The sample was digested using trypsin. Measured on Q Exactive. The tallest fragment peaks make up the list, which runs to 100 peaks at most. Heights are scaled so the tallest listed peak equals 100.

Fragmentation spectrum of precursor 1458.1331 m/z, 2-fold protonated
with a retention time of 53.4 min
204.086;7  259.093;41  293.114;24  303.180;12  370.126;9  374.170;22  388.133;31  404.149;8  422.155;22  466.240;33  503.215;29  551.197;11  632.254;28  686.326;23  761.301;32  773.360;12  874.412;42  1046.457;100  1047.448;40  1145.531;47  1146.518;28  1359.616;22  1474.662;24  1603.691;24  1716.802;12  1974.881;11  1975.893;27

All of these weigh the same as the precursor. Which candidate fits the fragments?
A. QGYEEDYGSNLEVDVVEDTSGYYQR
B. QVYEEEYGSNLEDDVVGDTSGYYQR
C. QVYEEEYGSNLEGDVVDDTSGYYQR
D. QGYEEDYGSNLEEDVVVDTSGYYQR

B, QVYEEEYGSNLEDDVVGDTSGYYQR.

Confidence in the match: confident, 99%
Fragment matches: 1046.457 -> y(9) | 1145.531 -> y(10) | 874.412 -> y(7) | 259.093 -> int(EE) | 466.240 -> y(3) | 761.301 -> b(6)-NH3 | 503.215 -> b(4)-NH3 | 632.254 -> b(5)-NH3 | 293.114 -> int(YE) | 1603.691 -> y(14) | 1474.662 -> y(13) | 686.326 -> y(5) | 422.155 -> int(YEE) | 374.170 -> b(3)-NH3 | 1359.616 -> y(12) | 1716.802 -> y(15) | 773.360 -> y(6) | 303.180 -> y(2) | 551.197 -> int(YEEE) | 1974.881 -> y(18) | 404.149 -> int(YEE-H2O)